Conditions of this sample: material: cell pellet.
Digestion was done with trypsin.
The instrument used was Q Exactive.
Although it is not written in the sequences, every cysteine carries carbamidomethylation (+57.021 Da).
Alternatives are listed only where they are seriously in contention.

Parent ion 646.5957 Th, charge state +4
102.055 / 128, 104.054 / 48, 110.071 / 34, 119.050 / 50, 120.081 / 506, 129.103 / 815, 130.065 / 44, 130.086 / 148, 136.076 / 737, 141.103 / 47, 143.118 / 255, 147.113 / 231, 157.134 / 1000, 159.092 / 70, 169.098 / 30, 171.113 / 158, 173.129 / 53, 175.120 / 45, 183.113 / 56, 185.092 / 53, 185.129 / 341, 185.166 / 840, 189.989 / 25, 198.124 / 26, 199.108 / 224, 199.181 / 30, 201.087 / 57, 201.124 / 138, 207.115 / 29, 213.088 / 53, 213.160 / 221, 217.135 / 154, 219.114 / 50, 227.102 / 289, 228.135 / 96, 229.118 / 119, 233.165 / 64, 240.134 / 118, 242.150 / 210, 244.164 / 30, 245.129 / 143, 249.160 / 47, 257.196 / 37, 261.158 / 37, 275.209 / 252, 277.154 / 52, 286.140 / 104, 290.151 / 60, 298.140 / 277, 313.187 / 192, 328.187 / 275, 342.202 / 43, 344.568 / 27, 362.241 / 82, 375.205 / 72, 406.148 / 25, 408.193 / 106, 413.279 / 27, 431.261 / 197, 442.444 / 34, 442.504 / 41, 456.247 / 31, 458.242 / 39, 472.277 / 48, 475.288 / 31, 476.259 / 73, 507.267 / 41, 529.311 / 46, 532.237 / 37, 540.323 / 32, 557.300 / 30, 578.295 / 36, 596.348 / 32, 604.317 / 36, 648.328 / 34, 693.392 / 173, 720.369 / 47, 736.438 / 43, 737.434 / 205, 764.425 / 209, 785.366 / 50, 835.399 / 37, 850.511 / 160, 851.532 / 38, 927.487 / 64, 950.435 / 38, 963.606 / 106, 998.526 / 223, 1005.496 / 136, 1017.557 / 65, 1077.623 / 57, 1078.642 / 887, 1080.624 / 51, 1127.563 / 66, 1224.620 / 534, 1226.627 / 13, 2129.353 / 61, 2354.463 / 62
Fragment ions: immonium E = 102.055, immonium F = 120.081, y1-H2O = 129.103, y1-NH3 = 130.086, immonium Y = 136.076, y1 = 147.113, a2 = 157.134, b2 = 185.129, b3 = 242.150, y2-H2O = 257.196, y2 = 275.209, internal GLD = 286.140, internal AAF = 290.151, internal APE = 298.140, internal PSK = 313.187, internal PFY = 408.193, y4 = 475.288, internal PEAYA = 532.237, internal PFYVA = 578.295, y12²⁺ = 648.328, y6 = 693.392, b14-NH3²⁺ = 720.369, y7 = 764.425, y8 = 927.487, y9 = 998.526, y10 = 1127.563, y11 = 1224.620
Best match: ALGLDPSKPFYVAPEAYAAFAEKK (almost certain, 99%)
Mods: none
Calculated mass: 2582.3421 Da
Mass error: +4.5 ppm
Bond coverage: 12 of 23
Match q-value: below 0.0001
Protein: Transketolase (tkt, A0A0B7GWP7)
Residues: 276-299
Stretches of unproven order: A1-L2, L4-V12, A19-F20, A21-E22
Further peaks fit a co-eluting peptide: VIDLLNFISKK, 2+, precursor 645.40. Ions: b2 = 213.160, b3 = 328.187, y3 = 362.241, y6 = 736.438, y9 = 1077.623